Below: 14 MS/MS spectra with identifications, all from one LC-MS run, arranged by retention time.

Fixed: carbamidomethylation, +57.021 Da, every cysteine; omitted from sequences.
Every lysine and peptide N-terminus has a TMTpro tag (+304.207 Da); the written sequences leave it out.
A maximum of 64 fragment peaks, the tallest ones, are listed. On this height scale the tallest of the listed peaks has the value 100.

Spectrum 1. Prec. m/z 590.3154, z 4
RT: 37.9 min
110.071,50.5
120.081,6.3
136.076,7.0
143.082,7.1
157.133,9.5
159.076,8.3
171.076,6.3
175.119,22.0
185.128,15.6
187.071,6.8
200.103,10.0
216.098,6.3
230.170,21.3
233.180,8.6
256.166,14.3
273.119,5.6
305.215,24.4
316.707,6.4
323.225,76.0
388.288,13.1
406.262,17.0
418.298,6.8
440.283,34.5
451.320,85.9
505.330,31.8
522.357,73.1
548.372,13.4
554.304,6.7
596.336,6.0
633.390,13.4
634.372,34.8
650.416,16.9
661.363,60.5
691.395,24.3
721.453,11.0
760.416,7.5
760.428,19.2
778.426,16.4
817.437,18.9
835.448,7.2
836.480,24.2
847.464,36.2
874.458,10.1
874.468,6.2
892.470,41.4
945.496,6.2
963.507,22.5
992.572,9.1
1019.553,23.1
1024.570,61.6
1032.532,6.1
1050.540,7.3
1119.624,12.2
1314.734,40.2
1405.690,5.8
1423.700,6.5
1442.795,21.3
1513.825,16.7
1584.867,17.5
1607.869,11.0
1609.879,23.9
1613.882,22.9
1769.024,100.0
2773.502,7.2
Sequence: TVEGSGGASTSQGVDAQAK
Confidence: 99%
Modifications: only the fixed ones | Protein match: General transcription and DNA repair factor IIH helicase/translocase subunit XPB (Ercc3, Q4G005)
Annotated peaks: 451.320: y1; 522.357: y2; 650.416: y3; 721.453: y4; 836.480: y5; 992.572: y7; 406.262: b1; 505.330: b2; 634.372: b3; 691.395: b4; 778.426: b5; 835.448: b6; 892.470: b7; 963.507: b8; 1050.540: b9; 1423.700: b13; 633.390: y3-NH3; 760.416: b5-H2O; 817.437: b6-H2O; 874.458: b7-H2O; 945.496: b8-H2O; 1032.532: b9-H2O; 1405.690: b13-H2O; 216.098: internal GAS; 273.119: internal SQG; 305.215: intact tag

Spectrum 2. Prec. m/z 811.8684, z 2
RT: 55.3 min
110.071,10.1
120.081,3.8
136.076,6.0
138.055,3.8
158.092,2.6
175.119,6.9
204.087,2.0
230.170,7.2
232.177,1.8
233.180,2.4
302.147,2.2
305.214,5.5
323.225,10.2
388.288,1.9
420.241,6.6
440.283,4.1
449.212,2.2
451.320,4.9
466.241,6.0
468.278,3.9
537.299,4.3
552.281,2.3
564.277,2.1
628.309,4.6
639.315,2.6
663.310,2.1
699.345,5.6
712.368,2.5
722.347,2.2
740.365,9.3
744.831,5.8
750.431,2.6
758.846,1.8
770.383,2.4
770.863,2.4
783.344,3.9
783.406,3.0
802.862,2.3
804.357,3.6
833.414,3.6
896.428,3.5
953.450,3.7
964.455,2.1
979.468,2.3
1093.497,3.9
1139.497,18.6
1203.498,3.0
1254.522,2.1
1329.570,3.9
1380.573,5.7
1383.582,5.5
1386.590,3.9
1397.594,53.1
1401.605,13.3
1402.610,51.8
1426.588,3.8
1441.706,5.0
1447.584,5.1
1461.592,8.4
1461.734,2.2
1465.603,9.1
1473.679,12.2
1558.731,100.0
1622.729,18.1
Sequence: DCM(ox)LGMEFSGR
Confidence: 90%
Modifications: oxidation on M3 | Protein match: Fatty acid synthase (Fasn, P12785)
Annotated peaks: 175.119: y1; 466.241: y4; 783.344: y7; 896.428: y8; 1203.498: y10; 420.241: b1; 158.092: y1-NH3; 302.147: y3-NH3; 449.212: y4-NH3; 979.468: y9-CH4SO; 1139.497: y10-CH4SO; 663.310: b3-CH4SO; 833.414: b5-CH4SO; 964.455: b6-CH4SO; 1093.497: b7-CH4SO; 552.281: a2; 802.862: prec-H2O 2+; 1622.729: prec; 120.081: immonium F; 305.214: intact tag

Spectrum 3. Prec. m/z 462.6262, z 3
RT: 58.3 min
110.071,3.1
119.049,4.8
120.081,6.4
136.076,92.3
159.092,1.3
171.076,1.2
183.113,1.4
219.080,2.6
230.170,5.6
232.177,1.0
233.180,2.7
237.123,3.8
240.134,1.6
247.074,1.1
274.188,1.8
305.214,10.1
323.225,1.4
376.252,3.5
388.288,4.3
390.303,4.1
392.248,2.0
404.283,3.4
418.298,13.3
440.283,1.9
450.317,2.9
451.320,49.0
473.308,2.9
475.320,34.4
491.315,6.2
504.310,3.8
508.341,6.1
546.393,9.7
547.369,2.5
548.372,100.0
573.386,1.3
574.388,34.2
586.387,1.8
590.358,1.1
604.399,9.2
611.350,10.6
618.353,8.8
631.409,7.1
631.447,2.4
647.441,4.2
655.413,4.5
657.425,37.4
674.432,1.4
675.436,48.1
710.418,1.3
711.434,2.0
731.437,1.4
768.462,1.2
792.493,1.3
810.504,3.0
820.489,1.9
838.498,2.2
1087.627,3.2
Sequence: LGVTYPK
Confidence: 99%
Modifications: only the fixed ones
Annotated peaks: 451.320: y1; 548.372: y2; 711.434: y3; 418.298: b1; 475.320: b2; 574.388: b3; 675.436: b4; 838.498: b5; 657.425: b4-H2O; 820.489: b5-H2O; 390.303: a1; 546.393: a3; 647.441: a4; 810.504: a5; 136.076: immonium Y; 305.214: intact tag

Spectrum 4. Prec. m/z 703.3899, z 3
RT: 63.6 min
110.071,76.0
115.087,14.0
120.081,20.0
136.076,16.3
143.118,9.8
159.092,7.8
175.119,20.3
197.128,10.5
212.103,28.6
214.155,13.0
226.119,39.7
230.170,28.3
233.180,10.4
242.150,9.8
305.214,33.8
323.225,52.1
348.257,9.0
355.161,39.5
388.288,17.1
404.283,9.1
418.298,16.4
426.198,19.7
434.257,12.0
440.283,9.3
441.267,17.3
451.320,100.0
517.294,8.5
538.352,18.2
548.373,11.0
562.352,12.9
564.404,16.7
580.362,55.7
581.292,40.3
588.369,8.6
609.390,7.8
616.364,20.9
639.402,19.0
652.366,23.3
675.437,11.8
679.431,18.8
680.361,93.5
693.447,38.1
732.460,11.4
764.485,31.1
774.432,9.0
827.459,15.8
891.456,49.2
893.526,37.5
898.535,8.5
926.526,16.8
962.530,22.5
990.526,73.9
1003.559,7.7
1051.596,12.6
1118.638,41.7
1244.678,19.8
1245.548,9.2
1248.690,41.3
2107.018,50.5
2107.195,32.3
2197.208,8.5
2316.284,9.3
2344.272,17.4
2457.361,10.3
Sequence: EM(ox)VPNVPQEALEK
Confidence: 99%
Modifications: oxidation on M2
Annotated peaks: 451.320: y1; 580.362: y2; 693.447: y3; 764.485: y4; 893.526: y5; 1118.638: y7; 434.257: b1; 581.292: b2; 680.361: b3; 891.456: b5; 990.526: b6; 562.352: y2-H2O; 675.437: y3-H2O; 517.294: b2-CH4SO; 616.364: b3-CH4SO; 827.459: b5-CH4SO; 926.526: b6-CH4SO; 652.366: a3; 962.530: a6; 355.161: internal PQE; 426.198: internal PQEA; 305.214: intact tag

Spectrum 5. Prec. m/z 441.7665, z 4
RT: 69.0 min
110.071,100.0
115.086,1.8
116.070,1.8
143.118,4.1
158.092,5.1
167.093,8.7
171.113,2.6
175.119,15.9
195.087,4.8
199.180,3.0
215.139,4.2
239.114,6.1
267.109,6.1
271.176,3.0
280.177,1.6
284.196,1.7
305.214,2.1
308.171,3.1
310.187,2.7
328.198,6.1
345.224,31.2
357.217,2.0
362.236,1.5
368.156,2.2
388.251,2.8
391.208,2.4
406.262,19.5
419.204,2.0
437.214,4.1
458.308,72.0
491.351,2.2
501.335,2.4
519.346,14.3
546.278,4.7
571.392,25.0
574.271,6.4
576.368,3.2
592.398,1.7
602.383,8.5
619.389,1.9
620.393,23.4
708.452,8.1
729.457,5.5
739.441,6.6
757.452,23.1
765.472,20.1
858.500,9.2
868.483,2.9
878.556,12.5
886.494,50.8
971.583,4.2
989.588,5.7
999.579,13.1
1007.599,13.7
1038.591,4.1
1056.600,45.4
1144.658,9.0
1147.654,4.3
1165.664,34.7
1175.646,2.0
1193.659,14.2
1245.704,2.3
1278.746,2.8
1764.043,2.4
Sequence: TLTHEIGHILGLR
Confidence: 99%
Modifications: only the fixed ones | Protein match: Archaemetzincin-2 (Amz2, Q400C7)
Annotated peaks: 175.119: y1; 345.224: y3; 458.308: y4; 571.392: y5; 708.452: y6; 765.472: y7; 878.556: y8; 1007.599: y9; 1144.658: y10; 1245.704: y11; 406.262: b1; 519.346: b2; 620.393: b3; 757.452: b4; 886.494: b5; 999.579: b6; 1056.600: b7; 1193.659: b8; 158.092: y1-NH3; 271.176: y2-NH3; 328.198: y3-NH3; 989.588: y9-H2O; 501.335: b2-H2O; 602.383: b3-H2O; 739.441: b4-H2O; 868.483: b5-H2O; 1038.591: b7-H2O; 1175.646: b8-H2O; 491.351: a2; 592.398: a3; 729.457: a4; 858.500: a5; 971.583: a6; 1165.664: a8; 1764.043: prec; 143.118: internal IG-CO; 167.093: internal GH-CO; 171.113: internal IG; 195.087: internal GH; 215.139: internal LT; 239.114: internal TH; 267.109: internal HE; 284.196: internal ILG; 308.171: internal IGH; 368.156: internal THE; 437.214: internal HEIG; 110.071: immonium H; 305.214: intact tag

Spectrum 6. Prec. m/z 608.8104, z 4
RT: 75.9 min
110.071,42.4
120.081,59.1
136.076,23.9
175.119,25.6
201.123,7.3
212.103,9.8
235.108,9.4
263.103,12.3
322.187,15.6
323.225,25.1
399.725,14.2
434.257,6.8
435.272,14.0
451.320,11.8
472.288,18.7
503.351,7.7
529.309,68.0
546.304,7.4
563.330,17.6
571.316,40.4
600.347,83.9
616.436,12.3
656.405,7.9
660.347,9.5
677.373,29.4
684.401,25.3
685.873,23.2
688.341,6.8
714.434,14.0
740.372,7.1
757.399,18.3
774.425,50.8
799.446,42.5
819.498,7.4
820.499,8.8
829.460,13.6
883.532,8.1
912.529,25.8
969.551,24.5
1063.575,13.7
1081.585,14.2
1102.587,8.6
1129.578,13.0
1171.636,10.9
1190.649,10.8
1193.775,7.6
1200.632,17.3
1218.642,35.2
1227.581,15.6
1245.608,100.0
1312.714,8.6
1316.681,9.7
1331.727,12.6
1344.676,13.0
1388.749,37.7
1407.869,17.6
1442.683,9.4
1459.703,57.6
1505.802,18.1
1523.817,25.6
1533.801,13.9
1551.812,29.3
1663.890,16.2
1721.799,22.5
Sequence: EHINLGCDVDFDIAGPSIR
Confidence: 90%
Modifications: only the fixed ones | Protein match: Non-selective voltage-gated ion channel VDAC1 (Vdac1, Q9Z2L0)
Annotated peaks: 175.119: y1; 472.288: y4; 529.309: y5; 600.347: y6; 434.257: b1; 571.316: b2; 684.401: b3; 399.725: b4 2+; 656.405: a3; 110.071: immonium H; 120.081: immonium F

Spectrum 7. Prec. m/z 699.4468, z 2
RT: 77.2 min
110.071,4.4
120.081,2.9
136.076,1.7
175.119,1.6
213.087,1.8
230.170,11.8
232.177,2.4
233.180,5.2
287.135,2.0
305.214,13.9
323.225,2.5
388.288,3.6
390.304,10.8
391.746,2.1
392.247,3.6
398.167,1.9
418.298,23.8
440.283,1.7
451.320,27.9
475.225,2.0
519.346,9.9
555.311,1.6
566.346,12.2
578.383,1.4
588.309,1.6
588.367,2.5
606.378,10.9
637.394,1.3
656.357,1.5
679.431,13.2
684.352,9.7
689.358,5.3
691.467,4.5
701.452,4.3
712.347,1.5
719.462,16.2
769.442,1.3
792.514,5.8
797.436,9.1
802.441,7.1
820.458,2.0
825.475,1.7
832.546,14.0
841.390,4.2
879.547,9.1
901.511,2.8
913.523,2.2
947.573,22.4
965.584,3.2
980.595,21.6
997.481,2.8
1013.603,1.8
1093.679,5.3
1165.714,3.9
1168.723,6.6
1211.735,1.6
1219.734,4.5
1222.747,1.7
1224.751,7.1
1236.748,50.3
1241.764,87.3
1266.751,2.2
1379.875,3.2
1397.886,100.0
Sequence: ITSLLDK
Confidence: 99%
Modifications: only the fixed ones | Protein match: Kalirin (Kalrn, P97924)
Annotated peaks: 451.320: y1; 566.346: y2; 679.431: y3; 792.514: y4; 879.547: y5; 980.595: y6; 418.298: b1; 519.346: b2; 606.378: b3; 719.462: b4; 832.546: b5; 947.573: b6; 588.367: b3-H2O; 701.452: b4-H2O; 390.304: a1; 578.383: a3; 691.467: a4; 1397.886: prec; 305.214: intact tag

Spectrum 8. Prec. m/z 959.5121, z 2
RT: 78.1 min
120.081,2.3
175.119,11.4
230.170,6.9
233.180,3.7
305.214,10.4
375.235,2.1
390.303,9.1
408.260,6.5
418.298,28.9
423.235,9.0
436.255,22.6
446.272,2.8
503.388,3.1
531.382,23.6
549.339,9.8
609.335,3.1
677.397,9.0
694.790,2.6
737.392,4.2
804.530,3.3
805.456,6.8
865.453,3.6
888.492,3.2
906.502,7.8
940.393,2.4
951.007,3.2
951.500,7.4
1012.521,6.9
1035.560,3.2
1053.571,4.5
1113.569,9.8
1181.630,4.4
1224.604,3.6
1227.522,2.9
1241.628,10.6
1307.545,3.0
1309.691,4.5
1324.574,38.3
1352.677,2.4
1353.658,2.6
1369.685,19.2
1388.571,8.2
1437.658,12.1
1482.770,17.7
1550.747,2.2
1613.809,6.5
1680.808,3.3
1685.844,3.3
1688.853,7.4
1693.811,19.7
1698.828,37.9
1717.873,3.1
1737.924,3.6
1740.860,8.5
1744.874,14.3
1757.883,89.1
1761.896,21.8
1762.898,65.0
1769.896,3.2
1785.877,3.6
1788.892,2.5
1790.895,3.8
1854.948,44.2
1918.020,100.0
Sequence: MIQQTFQQYASLR
Confidence: 99%
Modifications: only the fixed ones | Protein match: Protein-tyrosine kinase 2-beta (Ptk2b, P70600)
Annotated peaks: 175.119: y1; 375.235: y3; 446.272: y4; 609.335: y5; 737.392: y6; 865.453: y7; 1012.521: y8; 1113.569: y9; 1241.628: y10; 1369.685: y11; 1482.770: y12; 436.255: b1; 549.339: b2; 677.397: b3; 805.456: b4; 906.502: b5; 1053.571: b6; 1181.630: b7; 1309.691: b8; 1224.604: y10-NH3; 888.492: b5-H2O; 1035.560: b6-H2O; 408.260: a1; 951.007: prec-NH3 2+; 1918.020: prec; 120.081: immonium F; 305.214: intact tag

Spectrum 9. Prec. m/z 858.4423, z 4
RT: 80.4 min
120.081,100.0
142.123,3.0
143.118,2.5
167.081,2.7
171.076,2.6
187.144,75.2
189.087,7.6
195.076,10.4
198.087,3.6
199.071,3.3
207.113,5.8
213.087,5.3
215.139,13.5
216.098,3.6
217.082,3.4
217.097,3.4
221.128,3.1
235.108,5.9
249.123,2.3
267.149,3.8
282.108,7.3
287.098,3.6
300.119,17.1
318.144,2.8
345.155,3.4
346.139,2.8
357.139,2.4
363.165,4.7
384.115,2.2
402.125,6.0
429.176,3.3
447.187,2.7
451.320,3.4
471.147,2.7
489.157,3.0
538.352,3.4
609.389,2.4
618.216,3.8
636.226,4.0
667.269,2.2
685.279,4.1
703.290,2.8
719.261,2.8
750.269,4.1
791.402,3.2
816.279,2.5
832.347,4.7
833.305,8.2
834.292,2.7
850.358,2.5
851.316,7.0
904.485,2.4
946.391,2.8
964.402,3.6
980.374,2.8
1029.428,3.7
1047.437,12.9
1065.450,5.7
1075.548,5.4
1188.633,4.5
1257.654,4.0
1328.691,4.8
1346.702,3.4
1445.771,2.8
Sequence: EHGYLGNLSAVSSSEGTIEETLNEASK
Confidence: 90%
Modifications: only the fixed ones | Protein match: Reticulon-4 (Rtn4, Q9JK11)
Annotated peaks: 451.320: y1; 538.352: y2; 609.389: y3; 791.402: b4; 904.485: b5; 1075.548: b7; 1188.633: b8; 1346.702: b10; 1445.771: b11; 1257.654: b9-H2O; 1328.691: b10-H2O

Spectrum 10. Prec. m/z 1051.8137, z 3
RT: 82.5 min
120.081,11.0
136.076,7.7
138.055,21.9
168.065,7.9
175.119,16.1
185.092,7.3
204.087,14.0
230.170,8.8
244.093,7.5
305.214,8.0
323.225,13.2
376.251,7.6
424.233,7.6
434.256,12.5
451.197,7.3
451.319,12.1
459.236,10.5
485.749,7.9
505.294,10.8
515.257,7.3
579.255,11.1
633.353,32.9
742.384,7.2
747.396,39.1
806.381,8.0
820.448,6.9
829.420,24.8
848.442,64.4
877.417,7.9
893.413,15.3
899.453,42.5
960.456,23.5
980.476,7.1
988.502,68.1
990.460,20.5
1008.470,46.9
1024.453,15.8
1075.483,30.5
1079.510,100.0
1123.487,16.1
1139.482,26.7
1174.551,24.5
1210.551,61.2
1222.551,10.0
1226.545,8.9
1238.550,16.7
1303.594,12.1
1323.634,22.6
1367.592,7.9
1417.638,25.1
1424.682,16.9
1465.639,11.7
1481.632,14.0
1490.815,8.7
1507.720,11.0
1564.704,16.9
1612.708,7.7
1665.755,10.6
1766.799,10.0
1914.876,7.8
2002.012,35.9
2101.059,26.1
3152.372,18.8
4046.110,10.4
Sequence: EAQNTCAMLTTFNEVDMSNIQEM(ox)R
Confidence: 99%
Modifications: oxidation on M23 | Protein match: Dihydrolipoyllysine-residue succinyltransferase component of 2-oxoglutarate dehydrogenase complex, mitochondrial (Dlst, Q01205)
Annotated peaks: 175.119: y1; 451.197: y3; 579.255: y4; 806.381: y6; 893.413: y7; 1024.453: y8; 1139.482: y9; 1238.550: y10; 1367.592: y11; 1481.632: y12; 434.256: b1; 505.294: b2; 633.353: b3; 747.396: b4; 848.442: b5; 1008.470: b6; 1079.510: b7; 1210.551: b8; 1323.634: b9; 1424.682: b10; 515.257: y4-CH4SO; 742.384: y6-CH4SO; 829.420: y7-CH4SO; 960.456: y8-CH4SO; 1075.483: y9-CH4SO; 1174.551: y10-CH4SO; 1303.594: y11-CH4SO; 1417.638: y12-CH4SO; 1564.704: y13-CH4SO; 1665.755: y14-CH4SO; 1766.799: y15-CH4SO; 990.460: b6-H2O; 1507.720: b11-H2O; 820.448: a5; 980.476: a6; 244.093: internal NE; 120.081: immonium F; 305.214: intact tag

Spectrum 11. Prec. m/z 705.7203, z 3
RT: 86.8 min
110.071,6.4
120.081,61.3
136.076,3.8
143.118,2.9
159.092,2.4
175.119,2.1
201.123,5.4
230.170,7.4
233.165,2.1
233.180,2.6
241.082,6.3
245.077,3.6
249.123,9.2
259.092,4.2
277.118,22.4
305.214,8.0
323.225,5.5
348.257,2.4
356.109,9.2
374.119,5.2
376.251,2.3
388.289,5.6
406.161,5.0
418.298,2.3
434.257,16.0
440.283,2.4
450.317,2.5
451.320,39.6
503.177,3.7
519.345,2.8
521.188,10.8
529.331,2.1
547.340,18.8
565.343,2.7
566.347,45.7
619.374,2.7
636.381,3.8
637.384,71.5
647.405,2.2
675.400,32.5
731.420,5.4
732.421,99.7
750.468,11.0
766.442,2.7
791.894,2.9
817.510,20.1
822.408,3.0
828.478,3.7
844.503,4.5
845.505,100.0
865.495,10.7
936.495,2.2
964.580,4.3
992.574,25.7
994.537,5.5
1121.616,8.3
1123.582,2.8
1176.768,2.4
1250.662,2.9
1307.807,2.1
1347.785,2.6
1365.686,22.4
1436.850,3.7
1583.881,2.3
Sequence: EIQGLFEEDIADK
Confidence: 99%
Modifications: only the fixed ones | Protein match: Microtubule-associated protein 2 (Map2, P15146)
Annotated peaks: 451.320: y1; 566.347: y2; 637.384: y3; 750.468: y4; 865.495: y5; 994.537: y6; 1123.582: y7; 434.257: b1; 547.340: b2; 675.400: b3; 732.421: b4; 845.505: b5; 992.574: b6; 1121.616: b7; 1250.662: b8; 1365.686: b9; 619.374: y3-H2O; 529.331: b2-H2O; 828.478: b5-NH3; 519.345: a2; 647.405: a3; 817.510: a5; 964.580: a6; 241.082: internal EE-H2O; 245.077: internal ED; 249.123: internal FE-CO; 259.092: internal EE; 277.118: internal FE; 356.109: internal EED-H2O; 374.119: internal EED; 406.161: internal FEE; 521.188: internal FEED; 120.081: immonium F; 305.214: intact tag

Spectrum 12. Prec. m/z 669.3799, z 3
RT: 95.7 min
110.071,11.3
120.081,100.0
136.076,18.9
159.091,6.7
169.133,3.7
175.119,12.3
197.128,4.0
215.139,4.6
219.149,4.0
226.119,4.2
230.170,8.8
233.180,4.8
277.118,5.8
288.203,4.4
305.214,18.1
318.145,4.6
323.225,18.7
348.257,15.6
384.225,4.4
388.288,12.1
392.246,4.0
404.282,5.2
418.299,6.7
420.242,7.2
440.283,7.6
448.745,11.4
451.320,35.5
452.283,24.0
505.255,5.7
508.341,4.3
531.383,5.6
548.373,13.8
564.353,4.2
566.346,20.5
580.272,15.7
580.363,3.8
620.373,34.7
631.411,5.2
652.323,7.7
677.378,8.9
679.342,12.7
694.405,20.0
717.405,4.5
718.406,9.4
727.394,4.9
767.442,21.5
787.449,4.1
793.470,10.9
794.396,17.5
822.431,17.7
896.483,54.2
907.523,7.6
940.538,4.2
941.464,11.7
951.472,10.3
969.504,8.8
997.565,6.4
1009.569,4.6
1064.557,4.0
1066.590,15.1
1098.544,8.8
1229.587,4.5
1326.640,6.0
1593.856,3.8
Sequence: FPAFELGFVQKD
Confidence: 99%
Modifications: only the fixed ones | Protein match: LanC like glutathione S-transferase 2 (Lancl2, A0ABK0LJ32)
Annotated peaks: 566.346: y2; 694.405: y3; 793.470: y4; 940.538: y5; 997.565: y6; 452.283: b1; 620.373: b3; 767.442: b4; 896.483: b5; 1009.569: b6; 1066.590: b7; 677.378: y3-NH3; 277.118: internal FE; 120.081: immonium F; 305.214: intact tag

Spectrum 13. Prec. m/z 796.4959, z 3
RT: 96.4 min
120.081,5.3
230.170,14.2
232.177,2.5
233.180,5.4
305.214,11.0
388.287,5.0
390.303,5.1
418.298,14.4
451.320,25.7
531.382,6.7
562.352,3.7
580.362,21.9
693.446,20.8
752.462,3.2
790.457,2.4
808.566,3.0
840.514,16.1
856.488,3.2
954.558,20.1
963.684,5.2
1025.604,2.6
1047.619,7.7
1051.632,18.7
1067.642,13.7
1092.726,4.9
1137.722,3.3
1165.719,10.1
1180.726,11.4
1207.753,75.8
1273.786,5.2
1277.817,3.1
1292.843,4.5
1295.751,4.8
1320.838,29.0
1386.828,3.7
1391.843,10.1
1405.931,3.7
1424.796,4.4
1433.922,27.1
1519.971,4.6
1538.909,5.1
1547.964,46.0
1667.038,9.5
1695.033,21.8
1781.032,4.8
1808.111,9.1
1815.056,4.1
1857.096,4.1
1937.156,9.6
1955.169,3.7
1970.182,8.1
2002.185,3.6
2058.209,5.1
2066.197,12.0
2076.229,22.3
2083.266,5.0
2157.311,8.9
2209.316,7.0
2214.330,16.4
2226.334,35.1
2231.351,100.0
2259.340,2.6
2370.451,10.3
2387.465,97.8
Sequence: ILKEDILNFLEK
Confidence: 99%
Modifications: only the fixed ones | Protein match: Dihydrolipoamide acetyltransferase component of pyruvate dehydrogenase complex (Dbt, F7EMY8)
Annotated peaks: 451.320: y1; 580.362: y2; 693.446: y3; 840.514: y4; 954.558: y5; 1067.642: y6; 1180.726: y7; 1295.751: y8; 1424.796: y9; 1857.096: y10; 1970.182: y11; 418.298: b1; 531.382: b2; 963.684: b3; 1092.726: b4; 1207.753: b5; 1320.838: b6; 1433.922: b7; 1547.964: b8; 1695.033: b9; 1808.111: b10; 1937.156: b11; 562.352: y2-H2O; 390.303: a1; 1292.843: a6; 1405.931: a7; 1519.971: a8; 1667.038: a9; 2387.465: prec; 790.457: internal LKED; 120.081: immonium F; 305.214: intact tag

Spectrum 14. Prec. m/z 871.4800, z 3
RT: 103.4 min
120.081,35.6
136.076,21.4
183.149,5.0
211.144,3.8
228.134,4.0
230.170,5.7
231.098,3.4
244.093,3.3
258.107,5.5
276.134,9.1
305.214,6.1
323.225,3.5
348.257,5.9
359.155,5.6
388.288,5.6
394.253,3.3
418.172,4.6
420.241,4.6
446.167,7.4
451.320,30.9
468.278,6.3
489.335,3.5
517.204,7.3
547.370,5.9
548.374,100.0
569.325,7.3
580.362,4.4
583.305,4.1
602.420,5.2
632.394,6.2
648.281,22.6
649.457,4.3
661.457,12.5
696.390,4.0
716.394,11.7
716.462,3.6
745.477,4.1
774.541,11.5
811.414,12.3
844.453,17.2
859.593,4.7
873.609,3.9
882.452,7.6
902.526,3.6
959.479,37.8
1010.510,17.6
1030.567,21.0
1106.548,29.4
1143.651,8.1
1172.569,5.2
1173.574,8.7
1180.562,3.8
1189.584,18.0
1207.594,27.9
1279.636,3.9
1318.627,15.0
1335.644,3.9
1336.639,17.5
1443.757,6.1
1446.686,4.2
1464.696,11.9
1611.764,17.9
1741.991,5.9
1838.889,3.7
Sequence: YTFQDFTEQFQVLLPK
Confidence: 99%
Modifications: only the fixed ones | Protein match: Unconventional myosin-IXb (Myo9b, Q63358)
Annotated peaks: 451.320: y1; 548.374: y2; 661.457: y3; 774.541: y4; 873.609: y5; 468.278: b1; 569.325: b2; 716.394: b3; 844.453: b4; 959.479: b5; 1106.548: b6; 1207.594: b7; 1336.639: b8; 1464.696: b9; 1611.764: b10; 1838.889: b12; 1189.584: b7-H2O; 1318.627: b8-H2O; 1446.686: b9-H2O; 183.149: internal LP-CO; 211.144: internal LP; 228.134: internal QV; 231.098: internal TE; 244.093: internal QD; 258.107: internal EQ; 276.134: internal FQ; 359.155: internal TEQ; 120.081: immonium F; 136.076: immonium Y; 305.214: intact tag

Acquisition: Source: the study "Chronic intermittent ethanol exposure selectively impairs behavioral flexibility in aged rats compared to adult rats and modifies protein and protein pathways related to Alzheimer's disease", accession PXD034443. The sample derives from Rattus norvegicus. Proteins were subjected to digestion with trypsin. Note that the instrument was Q Exactive HF.